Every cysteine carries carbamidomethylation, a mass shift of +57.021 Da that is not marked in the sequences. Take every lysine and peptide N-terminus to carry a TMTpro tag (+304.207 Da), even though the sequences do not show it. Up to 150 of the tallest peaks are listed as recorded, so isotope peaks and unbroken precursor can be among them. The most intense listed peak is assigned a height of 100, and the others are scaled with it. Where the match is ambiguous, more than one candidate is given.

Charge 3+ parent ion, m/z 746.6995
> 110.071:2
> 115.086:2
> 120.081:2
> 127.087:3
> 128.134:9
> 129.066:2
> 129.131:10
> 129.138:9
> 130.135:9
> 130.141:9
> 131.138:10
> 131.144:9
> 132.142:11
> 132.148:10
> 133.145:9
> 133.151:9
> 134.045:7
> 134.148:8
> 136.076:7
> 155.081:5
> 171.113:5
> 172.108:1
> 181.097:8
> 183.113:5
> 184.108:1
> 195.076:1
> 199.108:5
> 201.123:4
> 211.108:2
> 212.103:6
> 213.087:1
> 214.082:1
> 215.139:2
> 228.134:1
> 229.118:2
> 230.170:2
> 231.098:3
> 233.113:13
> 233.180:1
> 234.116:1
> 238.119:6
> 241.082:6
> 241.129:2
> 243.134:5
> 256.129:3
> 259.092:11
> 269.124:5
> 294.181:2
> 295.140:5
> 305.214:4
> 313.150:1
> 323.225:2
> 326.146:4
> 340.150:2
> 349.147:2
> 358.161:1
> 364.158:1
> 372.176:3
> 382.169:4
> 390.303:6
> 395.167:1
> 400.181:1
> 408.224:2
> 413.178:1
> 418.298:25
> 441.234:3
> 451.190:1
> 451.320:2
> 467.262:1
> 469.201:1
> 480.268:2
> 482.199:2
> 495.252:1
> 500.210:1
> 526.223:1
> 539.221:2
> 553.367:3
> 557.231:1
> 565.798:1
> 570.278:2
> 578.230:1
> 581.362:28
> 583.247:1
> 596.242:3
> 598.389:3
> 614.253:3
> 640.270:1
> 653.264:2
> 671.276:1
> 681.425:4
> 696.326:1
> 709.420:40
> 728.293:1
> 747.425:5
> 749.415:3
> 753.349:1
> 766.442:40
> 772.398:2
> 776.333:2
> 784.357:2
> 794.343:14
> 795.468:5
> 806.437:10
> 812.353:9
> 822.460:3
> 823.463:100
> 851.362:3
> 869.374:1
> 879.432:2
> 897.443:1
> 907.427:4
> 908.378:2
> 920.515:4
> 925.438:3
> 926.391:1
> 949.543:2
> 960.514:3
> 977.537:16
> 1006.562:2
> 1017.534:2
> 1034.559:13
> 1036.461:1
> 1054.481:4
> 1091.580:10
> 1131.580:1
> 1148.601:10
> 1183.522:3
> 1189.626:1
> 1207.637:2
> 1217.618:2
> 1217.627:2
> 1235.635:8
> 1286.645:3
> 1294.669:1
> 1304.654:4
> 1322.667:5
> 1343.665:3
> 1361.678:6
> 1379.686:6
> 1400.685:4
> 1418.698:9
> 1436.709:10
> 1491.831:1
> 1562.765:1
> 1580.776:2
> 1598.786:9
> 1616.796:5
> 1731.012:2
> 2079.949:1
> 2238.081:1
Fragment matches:
m/z 127.087: int. GP-CO
m/z 128.134: reporter ion
m/z 129.131: reporter ion
m/z 129.138: reporter ion
m/z 130.135: reporter ion
m/z 130.141: reporter ion
m/z 131.138: reporter ion
m/z 131.144: reporter ion
m/z 132.142: reporter ion
m/z 132.148: reporter ion
m/z 133.145: reporter ion
m/z 133.151: reporter ion
m/z 134.148: reporter ion
m/z 136.076: imm(Y)
m/z 155.081: int. GP
m/z 171.113: int. PT-CO
m/z 181.097: int. PT-H2O
m/z 199.108: int. PT
m/z 201.123: int. EV-CO
m/z 211.108: int. EV-H2O
m/z 212.103: int. GGP
m/z 215.139: int. TI
m/z 229.118: int. EV
m/z 231.098: int. EE-CO
m/z 233.113: y2
m/z 234.116: y2 iso1
m/z 238.119: int. GPT-H2O
m/z 241.082: int. EE-H2O
m/z 243.134: int. IE
m/z 256.129: int. GPT
m/z 259.092: int. EE
m/z 269.124: int. GGPG
m/z 305.214: intact tag
m/z 313.150: int. GGPT
m/z 326.146: int. PGGGG
m/z 340.150: int. EEV-H2O
m/z 358.161: int. EEV
m/z 372.176: int. IEE
m/z 390.303: a1
m/z 413.178: int. PGGGGS
m/z 418.298: b1
m/z 441.234: int. PTIE
m/z 553.367: a2
m/z 570.278: int. PTIEE
m/z 581.362: b2
m/z 681.425: a3
m/z 709.420: b3
m/z 749.415: b4-NH3
m/z 766.442: b4
m/z 795.468: a5
m/z 806.437: b5-NH3
m/z 823.463: b5
m/z 920.515: b6
m/z 949.543: a7
m/z 960.514: b7-NH3
m/z 977.537: b7
m/z 1006.562: a8
m/z 1017.534: b8-NH3
m/z 1034.559: b8
m/z 1091.580: b9
m/z 1131.580: b10-NH3
m/z 1148.601: b10
m/z 1207.637: a11
m/z 1217.627: b11-H2O
m/z 1235.635: b11
m/z 1294.669: a12
m/z 1304.654: b12-H2O
m/z 1322.667: b12
m/z 1361.678: b13-H2O
m/z 1379.686: b13
m/z 1418.698: b14-H2O
m/z 1436.709: b14
m/z 1616.796: b16-H2O
m/z 2238.081: parent
Sequence: LYQGGPGGGGSSGGPTIEEVD
Conf.: confident, 99%
Calculated mass: 2237.0773 Da
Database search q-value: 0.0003
From protein: Heat shock-related 70 kDa protein 2 (Hspa2, P14659)
Species: Rattus norvegicus
Precursor neutral mass: 2237.077 Da
Order not fixed by the main ion series: P15-E19, V20-D21

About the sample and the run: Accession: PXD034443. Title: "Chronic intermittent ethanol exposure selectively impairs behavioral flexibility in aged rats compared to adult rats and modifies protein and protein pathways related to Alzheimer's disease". This sample is of Rattus norvegicus origin. Experimental condition: material: hippocampus; time: aged (70 weeks old at start); tmt mix: ethanol gavage and water gavage rats; fraction: 17. Proteins were digested with trypsin. The experiment used Q Exactive HF as its mass spectrometer.